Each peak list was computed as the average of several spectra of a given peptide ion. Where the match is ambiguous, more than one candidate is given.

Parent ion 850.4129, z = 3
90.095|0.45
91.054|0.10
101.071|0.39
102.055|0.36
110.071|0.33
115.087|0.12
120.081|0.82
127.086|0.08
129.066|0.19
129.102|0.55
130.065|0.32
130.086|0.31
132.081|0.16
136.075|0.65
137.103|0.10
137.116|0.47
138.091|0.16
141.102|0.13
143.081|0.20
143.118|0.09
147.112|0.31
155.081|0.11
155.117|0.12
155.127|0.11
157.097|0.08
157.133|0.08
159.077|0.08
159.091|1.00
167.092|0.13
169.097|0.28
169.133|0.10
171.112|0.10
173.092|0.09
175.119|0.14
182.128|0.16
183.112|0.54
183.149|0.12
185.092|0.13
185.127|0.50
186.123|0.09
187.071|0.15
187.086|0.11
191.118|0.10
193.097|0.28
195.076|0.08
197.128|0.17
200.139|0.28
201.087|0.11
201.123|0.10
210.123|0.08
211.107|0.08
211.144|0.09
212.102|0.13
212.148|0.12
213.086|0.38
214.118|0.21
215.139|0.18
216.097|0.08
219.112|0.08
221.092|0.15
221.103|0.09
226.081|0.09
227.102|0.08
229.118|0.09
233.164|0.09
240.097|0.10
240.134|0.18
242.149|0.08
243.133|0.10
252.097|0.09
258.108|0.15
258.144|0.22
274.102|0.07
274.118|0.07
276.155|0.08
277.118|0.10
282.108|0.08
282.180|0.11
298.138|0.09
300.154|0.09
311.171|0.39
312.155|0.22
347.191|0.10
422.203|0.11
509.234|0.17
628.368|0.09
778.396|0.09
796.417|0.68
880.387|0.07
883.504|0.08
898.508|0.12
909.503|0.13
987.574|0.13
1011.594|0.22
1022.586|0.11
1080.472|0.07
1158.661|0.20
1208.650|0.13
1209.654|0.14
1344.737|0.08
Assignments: 101.071 is imm Q | 102.055 is imm E | 120.081 is imm F | 129.102 is y1-H2O | 130.086 is y1-NH3 | 147.112 is y1 | 159.091 is imm W | 258.108 is ADA internal | 258.144 is y2-H2O | 276.155 is y2 | 282.180 is PAL internal | 347.191 is y3 | 628.368 is y6 | 898.508 is y8 | 1011.594 is y9 | 1158.661 is y10 | 1344.737 is y11
Leading candidate: (+43.01)-QVM(+15.99)QSWADAEWFLNRPALAEK, probability 0.65; or (+43.01)-QVMQSW(+15.99)ADAEWFLNRPALAEK, probability 0.20; or something unlisted, probability 0.15
From protein: Aconitate hydratase B (acnB, P36683) | Taxon: Escherichia coli

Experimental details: The specimen is from Escherichia coli. Dissociation method: HCD.